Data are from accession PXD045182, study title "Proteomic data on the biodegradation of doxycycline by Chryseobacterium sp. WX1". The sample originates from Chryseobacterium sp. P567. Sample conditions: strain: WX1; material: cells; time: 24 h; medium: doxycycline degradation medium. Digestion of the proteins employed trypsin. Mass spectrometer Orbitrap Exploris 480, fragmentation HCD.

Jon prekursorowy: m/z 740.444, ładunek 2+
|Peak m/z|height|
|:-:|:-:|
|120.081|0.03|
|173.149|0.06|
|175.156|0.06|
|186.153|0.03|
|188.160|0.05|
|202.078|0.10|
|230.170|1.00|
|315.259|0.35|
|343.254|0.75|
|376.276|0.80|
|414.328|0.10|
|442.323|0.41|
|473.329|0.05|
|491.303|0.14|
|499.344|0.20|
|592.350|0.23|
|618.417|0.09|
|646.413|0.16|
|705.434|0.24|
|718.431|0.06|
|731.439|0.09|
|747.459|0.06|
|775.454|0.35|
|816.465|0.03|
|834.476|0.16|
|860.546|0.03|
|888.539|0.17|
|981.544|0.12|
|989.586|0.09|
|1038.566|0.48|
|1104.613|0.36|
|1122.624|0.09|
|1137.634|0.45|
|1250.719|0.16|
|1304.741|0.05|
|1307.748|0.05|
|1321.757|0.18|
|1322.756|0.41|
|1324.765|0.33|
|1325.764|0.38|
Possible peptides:
1. [TMT6plex]-LVGFELTDK[TMT6plex] [near certain]
PTMs: a TMT 6/10/11-plex tag on the N-terminus and a TMT 6/10/11-plex tag on K9
Monoisotopic mass: 1478.8750 Da
Share of listed intensity explained: 77%
Bonds covered: 8 of 8
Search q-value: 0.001
Observed mass: 1478.873 Da
Peak labels: [(376.276, "y1"), (491.303, "y2"), (592.350, "y3"), (705.434, "y4"), (834.476, "y5"), (981.544, "y6"), (1038.566, "y7"), (1137.634, "y8"), (343.254, "b1"), (442.323, "b2"), (499.344, "b3"), (646.413, "b4"), (775.454, "b5"), (888.539, "b6"), (989.586, "b7"), (1104.613, "b8"), (816.465, "y5-H2O"), (315.259, "a1"), (414.328, "a2"), (618.417, "a4"), (747.459, "a5"), (860.546, "a6"), (731.439, "precursor-H2O^2"), (120.081, "immonium F"), (230.170, "whole tag")]